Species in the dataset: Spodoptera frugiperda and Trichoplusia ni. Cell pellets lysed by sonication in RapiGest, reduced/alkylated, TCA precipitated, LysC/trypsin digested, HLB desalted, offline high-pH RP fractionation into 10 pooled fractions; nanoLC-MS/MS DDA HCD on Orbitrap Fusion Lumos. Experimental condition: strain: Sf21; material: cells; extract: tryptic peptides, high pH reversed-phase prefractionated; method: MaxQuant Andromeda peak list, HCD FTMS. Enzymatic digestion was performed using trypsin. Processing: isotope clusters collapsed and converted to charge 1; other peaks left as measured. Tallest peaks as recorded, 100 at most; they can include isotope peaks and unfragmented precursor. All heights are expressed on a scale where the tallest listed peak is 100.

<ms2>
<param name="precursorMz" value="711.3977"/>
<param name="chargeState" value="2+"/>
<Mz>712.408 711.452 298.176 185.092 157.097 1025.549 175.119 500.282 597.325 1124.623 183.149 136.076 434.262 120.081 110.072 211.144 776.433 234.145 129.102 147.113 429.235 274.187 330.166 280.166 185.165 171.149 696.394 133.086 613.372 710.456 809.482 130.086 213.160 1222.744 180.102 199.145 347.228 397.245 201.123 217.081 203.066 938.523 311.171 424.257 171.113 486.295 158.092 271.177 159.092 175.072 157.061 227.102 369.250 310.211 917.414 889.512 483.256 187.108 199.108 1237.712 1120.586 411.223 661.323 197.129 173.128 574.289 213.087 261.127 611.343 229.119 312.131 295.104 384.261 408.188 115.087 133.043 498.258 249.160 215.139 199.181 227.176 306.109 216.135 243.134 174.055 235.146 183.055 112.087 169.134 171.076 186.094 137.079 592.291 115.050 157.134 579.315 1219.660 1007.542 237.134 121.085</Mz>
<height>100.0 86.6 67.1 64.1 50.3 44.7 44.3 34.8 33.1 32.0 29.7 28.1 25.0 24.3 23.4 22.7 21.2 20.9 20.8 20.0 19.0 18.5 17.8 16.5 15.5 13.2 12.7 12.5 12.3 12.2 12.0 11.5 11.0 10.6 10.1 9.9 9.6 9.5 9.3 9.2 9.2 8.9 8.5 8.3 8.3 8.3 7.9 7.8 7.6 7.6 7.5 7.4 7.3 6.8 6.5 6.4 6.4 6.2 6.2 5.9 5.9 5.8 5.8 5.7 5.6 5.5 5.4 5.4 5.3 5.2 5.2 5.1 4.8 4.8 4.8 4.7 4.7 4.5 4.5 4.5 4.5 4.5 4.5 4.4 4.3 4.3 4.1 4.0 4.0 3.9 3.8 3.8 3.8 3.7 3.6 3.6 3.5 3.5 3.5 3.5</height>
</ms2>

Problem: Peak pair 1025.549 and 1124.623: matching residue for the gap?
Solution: Spacing 99.074 -> valine (V), residue mass 99.068.

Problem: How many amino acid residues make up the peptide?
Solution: It contains 13 residues.

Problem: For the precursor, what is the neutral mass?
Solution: First m/z − 1.00728, then × 2: 1420.781 Da.

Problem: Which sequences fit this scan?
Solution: {"SPIVSELVYSLSK": "90%", "SPIVSELVYSISK": "10%"}

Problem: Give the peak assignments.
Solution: y1-H2O at 129.102; y1-NH3 at 130.086; imm(Y) at 136.076; imm(Y) isotope at 137.079; y1 at 147.113; a2 at 157.097; internal SL-CO at 173.128; internal PI-CO at 183.149; b2 at 185.092; internal IV-CO at 185.165; b2 isotope at 186.094; internal VS at 187.108; internal SL at 201.123; internal PI at 211.144; internal IV at 213.160; internal EL-CO at 215.139; y2-H2O at 216.135; internal SE at 217.081; y2 at 234.145; internal EL at 243.134; b3-H2O at 280.166; b3 at 298.176; internal PIV at 310.211; internal SEL at 330.166; y3 at 347.228; a4 at 369.250; b4 at 397.245; internal IVSE at 429.235; y4 at 434.262; y5-H2O at 579.315; y5 at 597.325; y6 at 696.394; y7 at 809.482; y8 at 938.523; y9-H2O at 1007.542; y9 at 1025.549; y10 at 1124.623; y11 at 1237.712

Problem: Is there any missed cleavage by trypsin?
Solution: Missed sites: 0.